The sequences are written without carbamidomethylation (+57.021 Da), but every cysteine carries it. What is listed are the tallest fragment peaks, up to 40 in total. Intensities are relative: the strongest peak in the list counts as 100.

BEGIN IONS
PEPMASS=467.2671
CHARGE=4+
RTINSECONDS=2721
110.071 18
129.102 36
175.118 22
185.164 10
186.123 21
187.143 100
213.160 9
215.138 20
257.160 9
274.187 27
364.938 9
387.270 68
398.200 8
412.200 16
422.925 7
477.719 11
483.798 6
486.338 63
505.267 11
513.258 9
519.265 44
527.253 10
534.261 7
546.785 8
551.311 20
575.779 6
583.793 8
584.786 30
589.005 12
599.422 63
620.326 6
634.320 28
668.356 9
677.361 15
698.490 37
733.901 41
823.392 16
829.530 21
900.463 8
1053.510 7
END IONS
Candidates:
  TLGKLEEEHMVIVIVR (prob. 99%)
Elemental formula: C83H144N22O24S
Monoisotopic mass: 1865.0445 Da
Precursor error: -2.8 ppm
Intensity explained: 81%
Cleavages seen: 12 of 15
Protein match: Putative RNA-binding protein 15B (RBM15B, Q8NDT2)
Neutral mass: 1865.039 Da
Residues whose order the peaks leave open: G3-K4
Fragment ions:
y1 175.118
y2 274.187
y3 387.270
y4 486.338
y5 599.422
y6 698.490
y7 829.530
y8++ 483.798
y11++ 677.361
y12++ 733.901
y14+++ 551.311
y15+++ 589.005
b2 215.138
b8 900.463
b9++ 519.265
b10++ 584.786
b11++ 634.320
y2-NH3 257.160
y11-H2O++ 668.356
b10-H2O++ 575.779
a2 187.143
VI-CO internal 185.164
GK internal 186.123
VI internal 213.160
imm(H) 110.071

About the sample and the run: The sample material stems from Homo sapiens. Digestion protease: trypsin. Fragmentation type: HCD.